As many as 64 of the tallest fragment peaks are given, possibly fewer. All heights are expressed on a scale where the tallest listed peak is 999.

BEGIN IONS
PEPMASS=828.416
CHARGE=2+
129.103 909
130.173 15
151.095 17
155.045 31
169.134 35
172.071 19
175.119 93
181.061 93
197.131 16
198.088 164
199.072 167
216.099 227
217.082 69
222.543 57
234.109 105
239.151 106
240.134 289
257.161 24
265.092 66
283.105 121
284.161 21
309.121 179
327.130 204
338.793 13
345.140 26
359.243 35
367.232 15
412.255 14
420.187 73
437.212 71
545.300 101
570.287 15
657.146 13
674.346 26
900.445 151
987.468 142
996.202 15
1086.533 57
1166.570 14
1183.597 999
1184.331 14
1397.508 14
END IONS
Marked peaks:
y1 175.119
y3 359.243
y5 545.300
y6 674.346
y8 900.445
y9 987.468
y10 1086.533
y11 1183.597
b2 217.082
b3 345.140
b5 570.287
y11-17 1166.570
b2-18 199.072
b3-18 327.130
int. SQ-18 198.088
int. SQ 216.099
int. QK 257.161
int. PVS 284.161
int. KPVS 412.255
Assignment: (fo)-TSQKPVSPEEGEALR - 0.75; or TS(fo)QKPVSPEEGEALR - 0.10; or none of these - 0.15
The site of the modification is ambiguous.
From protein: RHO1 protein (SMACR_06239, A0A8S8ZPP4)
Taxon: Sordaria macrospora
Measured neutral mass: 1654.817 Da

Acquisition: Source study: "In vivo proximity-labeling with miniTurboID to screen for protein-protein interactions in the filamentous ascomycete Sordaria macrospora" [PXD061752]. Taxonomy: Sordaria macrospora. Recorded for this sample: material: mycelium, biotin affinity-enriched proteins; medium: Biomalt maize medium. Enzymatic digestion was performed using trypsin. Instrument of acquisition: Q Exactive HF. Peaks come from MaxQuant's processed lists, in which most multiply charged fragments are given as 1+.